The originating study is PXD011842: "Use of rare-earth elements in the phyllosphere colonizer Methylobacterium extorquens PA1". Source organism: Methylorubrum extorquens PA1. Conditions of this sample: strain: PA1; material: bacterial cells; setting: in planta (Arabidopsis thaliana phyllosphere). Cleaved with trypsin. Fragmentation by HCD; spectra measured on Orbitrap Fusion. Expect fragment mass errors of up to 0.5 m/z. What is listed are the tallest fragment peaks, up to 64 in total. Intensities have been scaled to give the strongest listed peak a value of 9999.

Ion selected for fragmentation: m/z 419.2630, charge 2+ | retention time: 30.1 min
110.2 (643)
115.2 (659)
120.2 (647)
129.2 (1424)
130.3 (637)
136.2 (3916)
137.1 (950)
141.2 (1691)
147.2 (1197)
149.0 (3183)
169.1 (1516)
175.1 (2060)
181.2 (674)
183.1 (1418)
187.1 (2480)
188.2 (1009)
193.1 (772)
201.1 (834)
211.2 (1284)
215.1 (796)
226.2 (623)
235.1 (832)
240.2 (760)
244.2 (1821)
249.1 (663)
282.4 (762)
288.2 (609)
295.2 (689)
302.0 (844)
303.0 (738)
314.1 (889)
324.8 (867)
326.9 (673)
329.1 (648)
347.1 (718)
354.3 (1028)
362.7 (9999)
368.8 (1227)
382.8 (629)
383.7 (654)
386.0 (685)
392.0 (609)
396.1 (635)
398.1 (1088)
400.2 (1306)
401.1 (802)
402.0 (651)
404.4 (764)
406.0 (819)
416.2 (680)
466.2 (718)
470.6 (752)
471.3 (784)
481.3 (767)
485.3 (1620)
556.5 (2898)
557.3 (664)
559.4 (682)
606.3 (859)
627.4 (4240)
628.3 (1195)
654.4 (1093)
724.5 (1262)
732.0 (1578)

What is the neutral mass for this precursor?
836.511 Da; that is (m/z − 1.00728) times 2.

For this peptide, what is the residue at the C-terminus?
Lysine [K].

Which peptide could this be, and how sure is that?
1. IPAALQPK - 0.99

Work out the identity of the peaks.
y1-H2O: 129.2
y1: 147.2
a2: 183.1
b2-H2O: 193.1
b2: 211.2
y2-H2O: 226.2
y2: 244.2
y7++: 362.7
y4: 485.3
y5: 556.5
y5 isotope: 557.3
y6: 627.4
y6 isotope: 628.3
y7: 724.5

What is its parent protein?
Serine protease (KEC54_21925, A0AAX3WDS5), residues 9 to 16; number of other genes with the same peptide: 1.

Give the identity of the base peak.
m/z 362.7: y7++, the last 7 residues (PAALQPK), charge 2+.

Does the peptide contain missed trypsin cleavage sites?
Zero missed sites.